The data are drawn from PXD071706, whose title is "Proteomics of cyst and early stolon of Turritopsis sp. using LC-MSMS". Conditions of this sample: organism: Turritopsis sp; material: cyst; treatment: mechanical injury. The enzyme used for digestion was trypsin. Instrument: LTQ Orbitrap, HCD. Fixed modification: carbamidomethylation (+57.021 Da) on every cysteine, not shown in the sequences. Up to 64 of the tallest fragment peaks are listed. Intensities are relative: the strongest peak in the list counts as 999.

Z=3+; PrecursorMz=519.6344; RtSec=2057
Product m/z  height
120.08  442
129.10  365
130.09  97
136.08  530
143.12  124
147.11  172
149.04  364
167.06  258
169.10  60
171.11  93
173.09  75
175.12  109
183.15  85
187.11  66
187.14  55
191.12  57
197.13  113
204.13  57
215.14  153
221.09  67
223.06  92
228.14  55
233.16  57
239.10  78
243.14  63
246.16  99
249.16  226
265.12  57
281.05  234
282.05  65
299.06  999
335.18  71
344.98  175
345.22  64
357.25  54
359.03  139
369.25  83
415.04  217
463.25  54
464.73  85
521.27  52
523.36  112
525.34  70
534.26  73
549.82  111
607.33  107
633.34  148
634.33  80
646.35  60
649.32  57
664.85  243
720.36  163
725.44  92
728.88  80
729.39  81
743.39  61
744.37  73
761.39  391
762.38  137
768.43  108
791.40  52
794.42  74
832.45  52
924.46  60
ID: KLAPITTAQGLQMGK
Assignment confidence: 99%
Modifications: none | Elemental formula: C68H121N19O20S | Precursor error: +3.7 ppm | Matched intensity: 20% | Precursor neutral mass: 1555.881 Da | Order taken from the database: K1-I5, G10-Q12
Peak labels:
129.10 → y1-H2O
130.09 → y1-NH3
147.11 → y1
187.11 → y2-NH3
197.13 → b4-NH3++
204.13 → y2
335.18 → y3
523.36 → b5
633.34 → y6
725.44 → b7
744.37 → y7-NH3
761.39 → y7
832.45 → y8